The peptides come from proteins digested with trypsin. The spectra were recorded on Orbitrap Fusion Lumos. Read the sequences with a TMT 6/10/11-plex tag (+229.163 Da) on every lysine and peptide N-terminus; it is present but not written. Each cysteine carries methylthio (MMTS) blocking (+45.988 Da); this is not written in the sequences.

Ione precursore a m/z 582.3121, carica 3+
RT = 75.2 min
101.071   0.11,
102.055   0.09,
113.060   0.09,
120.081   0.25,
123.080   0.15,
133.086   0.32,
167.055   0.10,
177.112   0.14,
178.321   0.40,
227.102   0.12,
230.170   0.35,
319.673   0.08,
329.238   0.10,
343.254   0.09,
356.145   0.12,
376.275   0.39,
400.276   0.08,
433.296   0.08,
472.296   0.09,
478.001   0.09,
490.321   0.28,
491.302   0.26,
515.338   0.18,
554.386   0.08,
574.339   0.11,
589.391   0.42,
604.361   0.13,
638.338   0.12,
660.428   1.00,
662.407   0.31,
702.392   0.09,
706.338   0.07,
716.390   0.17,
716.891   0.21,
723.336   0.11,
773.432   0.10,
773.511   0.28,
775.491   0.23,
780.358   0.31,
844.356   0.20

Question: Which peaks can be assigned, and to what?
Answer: b4 at 660.428, b3 at 589.391, y1 at 376.275, intact tag at 230.170, y5-CH4SO at 780.358, b2 at 490.321, b5 at 773.511, y2 at 491.302, imm. F at 120.081, y5 at 844.356, y3 at 638.338, y4-CH4SO at 723.336, y3-CH4SO at 574.339, imm. Q at 101.071, b1 at 343.254, y3²⁺ at 319.673

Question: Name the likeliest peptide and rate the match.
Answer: LFVALQGCM[+15.9949]DK (prob. 99%)

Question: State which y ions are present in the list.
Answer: y1, y2, y3 and y5.